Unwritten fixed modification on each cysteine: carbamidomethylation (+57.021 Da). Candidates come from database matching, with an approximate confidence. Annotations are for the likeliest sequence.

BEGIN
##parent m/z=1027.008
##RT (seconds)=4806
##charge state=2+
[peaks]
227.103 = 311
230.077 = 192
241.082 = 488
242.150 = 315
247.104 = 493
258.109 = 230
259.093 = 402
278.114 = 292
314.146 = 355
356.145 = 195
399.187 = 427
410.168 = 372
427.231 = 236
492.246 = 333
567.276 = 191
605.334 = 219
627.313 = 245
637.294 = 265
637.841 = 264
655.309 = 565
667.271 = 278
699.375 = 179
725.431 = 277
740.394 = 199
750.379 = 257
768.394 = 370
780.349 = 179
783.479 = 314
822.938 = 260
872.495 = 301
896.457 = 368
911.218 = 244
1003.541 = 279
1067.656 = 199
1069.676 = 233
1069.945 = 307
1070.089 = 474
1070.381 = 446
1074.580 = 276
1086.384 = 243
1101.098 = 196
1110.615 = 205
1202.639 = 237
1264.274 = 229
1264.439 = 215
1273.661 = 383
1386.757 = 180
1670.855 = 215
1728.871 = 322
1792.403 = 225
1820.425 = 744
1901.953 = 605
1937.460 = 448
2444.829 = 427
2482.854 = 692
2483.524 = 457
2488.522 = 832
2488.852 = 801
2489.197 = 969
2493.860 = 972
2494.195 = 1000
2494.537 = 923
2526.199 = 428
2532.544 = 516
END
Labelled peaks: 230.077 (y2-NH3); 247.104 (y2); 314.146 (b3); 410.168 (y3); 427.231 (b4); 667.271 (y5); 725.431 (b7); 780.349 (y6); 872.495 (b8); 1003.541 (b9); 1074.580 (b10); 1202.639 (b11); 1386.757 (b13)
Top hit: AQNLGKLFMAQALQEYNN - near certain
Molecular formula: C90H141N25O28S
Calculated monoisotopic mass: 2052.0099 Da
Cleavages seen: 11 of 17
From protein: Eukaryotic translation initiation factor 3 subunit H (EIF3H, O15372)
Protein positions: 335-352
Protein's organism: Homo sapiens
Residues whose order the peaks leave open: A1-N3, G5-L7, Q14-E15

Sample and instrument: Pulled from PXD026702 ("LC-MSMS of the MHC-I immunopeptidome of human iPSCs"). The analysed material came from Homo sapiens. Conditions of this sample: strain: Fibro-iPSC; material: cells; treatment: untreated; extract: MHC class I immunoprecipitation (W6/32). No enzymatic digestion preceded the measurement of these peptides. Run on Q Exactive HF.